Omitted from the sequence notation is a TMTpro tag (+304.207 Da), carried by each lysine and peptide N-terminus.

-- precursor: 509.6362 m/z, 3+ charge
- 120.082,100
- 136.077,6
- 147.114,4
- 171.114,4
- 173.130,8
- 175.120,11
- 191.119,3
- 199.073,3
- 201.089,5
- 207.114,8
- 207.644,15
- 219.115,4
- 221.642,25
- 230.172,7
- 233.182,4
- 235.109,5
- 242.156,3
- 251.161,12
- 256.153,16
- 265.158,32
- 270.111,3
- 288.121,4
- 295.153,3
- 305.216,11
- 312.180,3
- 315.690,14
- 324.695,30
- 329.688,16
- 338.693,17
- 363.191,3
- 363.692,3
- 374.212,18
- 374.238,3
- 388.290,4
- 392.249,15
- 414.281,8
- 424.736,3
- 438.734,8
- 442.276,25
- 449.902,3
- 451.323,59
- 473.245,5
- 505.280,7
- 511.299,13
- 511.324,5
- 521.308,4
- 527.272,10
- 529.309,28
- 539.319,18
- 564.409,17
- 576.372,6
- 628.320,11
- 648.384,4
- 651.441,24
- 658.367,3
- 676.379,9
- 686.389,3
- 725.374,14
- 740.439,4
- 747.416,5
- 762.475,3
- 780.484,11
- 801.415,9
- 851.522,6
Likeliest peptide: HSFAESLK
Assignment confidence: 0.99
Next best: none close
Precursor error: +7.7 ppm
Matched intensity: 66%
Bond coverage: 7 of 7
Species: Mus musculus
Order not shown by the fragments: none
Matched peaks:
- 451.323: y1
- 564.409: y2
- 651.441: y3
- 780.484: y4
- 851.522: y5
- 442.276: b1
- 221.642: b1^2+
- 529.309: b2
- 265.158: b2^2+
- 676.379: b3
- 338.693: b3^2+
- 747.416: b4
- 374.212: b4^2+
- 438.734: b5^2+
- 762.475: y4-H2O
- 511.299: b2-H2O
- 256.153: b2-H2O^2+
- 658.367: b3-H2O
- 329.688: b3-H2O^2+
- 473.245: b6-H2O^2+
- 414.281: a1
- 648.384: a3
- 191.119: int(FA-CO)
- 201.089: int(AE)
- 207.114: int(SF-CO)
- 219.115: int(FA)
- 235.109: int(SF)
- 270.111: int(AES-H2O)
- 288.121: int(AES)
- 120.082: imm F
- 305.216: cleaved tag

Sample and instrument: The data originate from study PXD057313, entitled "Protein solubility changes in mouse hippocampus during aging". The analysed material came from Mus musculus. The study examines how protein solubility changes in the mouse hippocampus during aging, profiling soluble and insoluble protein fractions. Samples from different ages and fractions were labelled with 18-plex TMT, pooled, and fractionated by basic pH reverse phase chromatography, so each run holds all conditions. Sample details: run type: fraction series; material: hippocampus; fraction: 6. Peptides were produced with trypsin as the protease. Spectra were recorded on Orbitrap Exploris 480 using HCD fragmentation.